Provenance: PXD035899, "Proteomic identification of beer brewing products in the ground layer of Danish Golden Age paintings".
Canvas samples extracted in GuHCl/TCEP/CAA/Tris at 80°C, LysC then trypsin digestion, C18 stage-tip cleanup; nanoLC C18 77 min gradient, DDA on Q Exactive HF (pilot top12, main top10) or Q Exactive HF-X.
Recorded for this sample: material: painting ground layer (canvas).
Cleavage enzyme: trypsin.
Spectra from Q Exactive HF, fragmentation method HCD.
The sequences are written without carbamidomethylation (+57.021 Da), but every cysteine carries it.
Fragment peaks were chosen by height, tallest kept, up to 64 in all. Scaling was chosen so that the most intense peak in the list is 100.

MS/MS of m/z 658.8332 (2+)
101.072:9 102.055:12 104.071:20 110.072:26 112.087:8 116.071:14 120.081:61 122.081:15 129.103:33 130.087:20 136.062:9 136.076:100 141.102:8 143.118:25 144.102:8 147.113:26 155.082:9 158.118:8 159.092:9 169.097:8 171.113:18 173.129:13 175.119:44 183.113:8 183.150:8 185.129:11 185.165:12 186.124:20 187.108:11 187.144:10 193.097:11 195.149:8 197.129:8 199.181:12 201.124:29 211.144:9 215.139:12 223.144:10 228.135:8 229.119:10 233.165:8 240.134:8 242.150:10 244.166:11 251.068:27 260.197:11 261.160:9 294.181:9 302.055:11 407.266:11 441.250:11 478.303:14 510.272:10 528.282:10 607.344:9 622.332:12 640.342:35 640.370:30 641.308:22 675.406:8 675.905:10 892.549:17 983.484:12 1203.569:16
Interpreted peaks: 147.113 y_1, 260.197 y_2, 407.266 y_3, 478.303 y_4, 607.344 y_5, 983.484 y_8, 1203.569 y_10, 171.113 b_2, 129.103 y_1-H2O, 130.087 y_1-NH3, 143.118 a_2, 102.055 imm. E, 120.081 imm. F, 136.076 imm. Y
Peptide call: IGYDNFEAFLK (very high)
Mods: none
Formula: C63H89N13O18
Error: +5.3 ppm
Explained intensity: 36%
Bonds covered: 8 of 10
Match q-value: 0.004
Source protein: Glucose-6-phosphate isomerase (PGI1, P12709)
Position in protein: 297-307
Protein's organism: Saccharomyces cerevisiae
Precursor neutral mass: 1315.652 Da
Peptide ends: one end was not made by the enzyme